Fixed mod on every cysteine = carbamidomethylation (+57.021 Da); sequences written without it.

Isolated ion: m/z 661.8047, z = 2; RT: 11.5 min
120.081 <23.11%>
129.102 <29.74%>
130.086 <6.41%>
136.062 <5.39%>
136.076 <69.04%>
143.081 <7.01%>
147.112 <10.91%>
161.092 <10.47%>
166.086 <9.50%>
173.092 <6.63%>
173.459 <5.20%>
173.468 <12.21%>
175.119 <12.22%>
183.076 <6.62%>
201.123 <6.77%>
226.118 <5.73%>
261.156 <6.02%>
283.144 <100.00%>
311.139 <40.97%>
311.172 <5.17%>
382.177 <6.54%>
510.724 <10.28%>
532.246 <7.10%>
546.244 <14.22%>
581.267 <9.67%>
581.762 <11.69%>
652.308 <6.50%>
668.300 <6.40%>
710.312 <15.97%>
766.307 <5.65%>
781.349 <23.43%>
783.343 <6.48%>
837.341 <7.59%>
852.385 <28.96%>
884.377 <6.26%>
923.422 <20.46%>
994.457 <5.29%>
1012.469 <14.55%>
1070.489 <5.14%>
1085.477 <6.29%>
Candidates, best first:
1) YFAEKDHEAAAA | 90%
Elemental formula: C59H83N15O20
Precursor error: +0.7 ppm
Backbone bonds with an ion: 5 of 11
Order not shown by the fragments: Y1-F2, E4-E8
Labelled peaks: 161.09 -> y2; 1012.47 -> y10; 311.14 -> b2; 382.18 -> b3; 510.72 -> b8²⁺; 546.24 -> b9²⁺; 581.76 -> b10²⁺; 143.08 -> y2-H2O; 923.42 -> y9-H2O; 994.46 -> y10-H2O; 283.14 -> a2; 120.08 -> imm F; 136.08 -> imm Y

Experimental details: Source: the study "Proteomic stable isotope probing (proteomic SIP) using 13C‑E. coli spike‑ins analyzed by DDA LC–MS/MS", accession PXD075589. Recorded for this sample: organism: mouse gut microbiome with Escherichia coli spike-in; material: feces peptides spiked with E. coli peptides; treatment: 13C-labeled E. coli peptide spike-in; dose: 2 atom% 13C. Protease: trypsin. Note that the data were acquired on Orbitrap Fusion with HCD fragmentation.